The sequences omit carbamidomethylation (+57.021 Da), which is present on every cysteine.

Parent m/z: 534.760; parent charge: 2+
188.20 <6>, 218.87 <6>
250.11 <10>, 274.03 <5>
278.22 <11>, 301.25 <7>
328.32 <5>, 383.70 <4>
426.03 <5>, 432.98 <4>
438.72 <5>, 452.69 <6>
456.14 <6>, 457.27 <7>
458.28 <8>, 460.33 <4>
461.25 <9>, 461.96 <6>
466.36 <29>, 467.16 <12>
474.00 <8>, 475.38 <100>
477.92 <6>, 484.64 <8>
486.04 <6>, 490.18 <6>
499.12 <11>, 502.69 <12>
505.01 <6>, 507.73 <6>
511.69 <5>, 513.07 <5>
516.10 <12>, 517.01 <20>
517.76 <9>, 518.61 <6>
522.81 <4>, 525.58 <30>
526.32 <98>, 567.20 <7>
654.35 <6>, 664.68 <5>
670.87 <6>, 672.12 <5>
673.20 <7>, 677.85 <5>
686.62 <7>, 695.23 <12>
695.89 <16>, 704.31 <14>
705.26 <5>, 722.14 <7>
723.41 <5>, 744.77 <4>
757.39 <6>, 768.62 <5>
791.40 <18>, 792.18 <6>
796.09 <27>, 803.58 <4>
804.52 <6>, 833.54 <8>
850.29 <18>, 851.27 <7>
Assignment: NYSHGYKVT - 0.99
Modifications: none | Chemical formula: C48H69N13O15 | Calculated monoisotopic mass: 1067.5036 Da | Backbone bonds with an ion: 6 of 8 | Organism: Lactiplantibacillus plantarum | Neutral mass: 1067.505 Da | Termini: one end was not made by the enzyme | Order not shown by the fragments: N1-Y2, G5-Y6
Labelled peaks:
188.20 <6> (?), 218.87 <6> (?)
250.11 <10> (a2+), 274.03 <5> (?)
278.22 <11> (b2+), 301.25 <7> (?)
328.32 <5> (?), 383.70 <4> (?)
426.03 <5> (?), 432.98 <4> (?)
438.72 <5> (?), 452.69 <6> (?)
456.14 <6> (?), 457.27 <7> (?)
458.28 <8> (?), 460.33 <4> (?)
461.25 <9> (?), 461.96 <6> (?)
466.36 <29> (?), 467.16 <12> (?)
474.00 <8> (?), 475.38 <100> (b8++)
477.92 <6> (?), 484.64 <8> (?)
486.04 <6> (?), 490.18 <6> (?)
499.12 <11> (?), 502.69 <12> (?)
505.01 <6> (?), 507.73 <6> (?)
511.69 <5> (?), 513.07 <5> (?)
516.10 <12> (?), 517.01 <20> (?)
517.76 <9> (?), 518.61 <6> (?)
522.81 <4> (?), 525.58 <30> (precursor-H2O++)
526.32 <98> (?), 567.20 <7> (y5+)
654.35 <6> (?), 664.68 <5> (?)
670.87 <6> (?), 672.12 <5> (?)
673.20 <7> (?), 677.85 <5> (?)
686.62 <7> (?), 695.23 <12> (?)
695.89 <16> (?), 704.31 <14> (y6+)
705.26 <5> (?), 722.14 <7> (b6+)
723.41 <5> (?), 744.77 <4> (?)
757.39 <6> (?), 768.62 <5> (?)
791.40 <18> (y7+), 792.18 <6> (?)
796.09 <27> (?), 803.58 <4> (?)
804.52 <6> (?), 833.54 <8> (?)
850.29 <18> (b7+), 851.27 <7> (b7+ iso1)

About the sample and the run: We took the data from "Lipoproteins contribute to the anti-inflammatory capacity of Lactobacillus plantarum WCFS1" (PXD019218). Organism of origin: Lactiplantibacillus plantarum WCFS1. Sample details: strain: WCFS1; material: culture supernatant proteins; medium: chemically defined medium; extract: TCA precipitation, SDS-PAGE gel slices; genotype: lgt deletion mutant; fraction: gel slice 1. Peptides were generated by digestion with trypsin. Instrument: LTQ Orbitrap (fragmentation by CID). Low-resolution MS/MS; allow 0.5 m/z on fragment masses.